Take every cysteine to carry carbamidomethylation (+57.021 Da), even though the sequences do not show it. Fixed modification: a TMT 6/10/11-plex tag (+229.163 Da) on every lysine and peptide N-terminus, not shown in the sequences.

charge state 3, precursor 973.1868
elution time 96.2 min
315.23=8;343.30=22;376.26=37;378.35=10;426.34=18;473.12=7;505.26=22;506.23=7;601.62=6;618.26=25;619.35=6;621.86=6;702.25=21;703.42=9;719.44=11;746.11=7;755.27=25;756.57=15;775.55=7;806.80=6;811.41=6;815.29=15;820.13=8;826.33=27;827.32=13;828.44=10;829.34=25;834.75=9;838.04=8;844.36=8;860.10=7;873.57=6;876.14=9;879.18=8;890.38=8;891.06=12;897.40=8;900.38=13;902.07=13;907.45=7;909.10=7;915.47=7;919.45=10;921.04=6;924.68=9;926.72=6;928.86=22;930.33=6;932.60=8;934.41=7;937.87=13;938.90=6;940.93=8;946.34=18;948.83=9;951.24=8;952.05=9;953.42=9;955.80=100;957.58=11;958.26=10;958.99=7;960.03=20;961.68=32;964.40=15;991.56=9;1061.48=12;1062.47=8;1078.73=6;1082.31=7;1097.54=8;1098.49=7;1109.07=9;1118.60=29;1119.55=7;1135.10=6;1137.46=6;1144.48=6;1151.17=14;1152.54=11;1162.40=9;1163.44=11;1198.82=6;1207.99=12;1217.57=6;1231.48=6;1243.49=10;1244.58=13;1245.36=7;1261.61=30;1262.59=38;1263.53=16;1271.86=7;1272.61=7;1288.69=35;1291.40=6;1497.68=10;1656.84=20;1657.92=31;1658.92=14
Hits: {"IPFDLMDTVPAEQLYEAHLEK": "99%"}
Modified residues: only the fixed ones | Monoisotopic mass: 2916.5349 Da | Share of listed intensity explained: 46% | Bond coverage: 14 of 20 | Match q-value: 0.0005 | From protein: Rho GTPase-activating protein 35 (ARHGAP35, Q9NRY4) | Protein positions: 402-422 | Taxon: Homo sapiens | Measured neutral mass: 2916.539 Da
Matched peaks: 315.23 a1+, 343.30 b1+, 376.26 y1+, 378.35 y4++, 505.26 y2+, 506.23 y2+ M+1, 618.26 y3+, 619.35 y3+ M+1, 702.25 b4+, 703.42 b4+ M+1, 755.27 y4+, 815.29 b5+, 826.33 y5+, 827.32 y5+ M+1, 829.34 y12++, 900.38 b14++, 928.86 y14++, 946.34 b6+, 955.80 y6+, 1061.48 b7+, 1062.47 b7+ M+1, 1109.07 y17++, 1118.60 y7+, 1119.55 y7+ M+1, 1144.48 b8-H2O+, 1162.40 b8+, 1261.61 b9+, 1262.59 b20-H2O++, 1271.86 b20++, 1656.84 y12+

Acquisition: The sample was sourced from Homo sapiens. The sample: material: cells (streptavidin-enriched proximity-labeled proteins); genotype: doxycycline-inducible AT1R-APEX overexpression; extract: biotin-streptavidin enrichment; method: TMT multiplexed labeling, Orbitrap. Protease used: trypsin. Fragmentation by CID. Expect fragment mass errors of up to 0.5 m/z.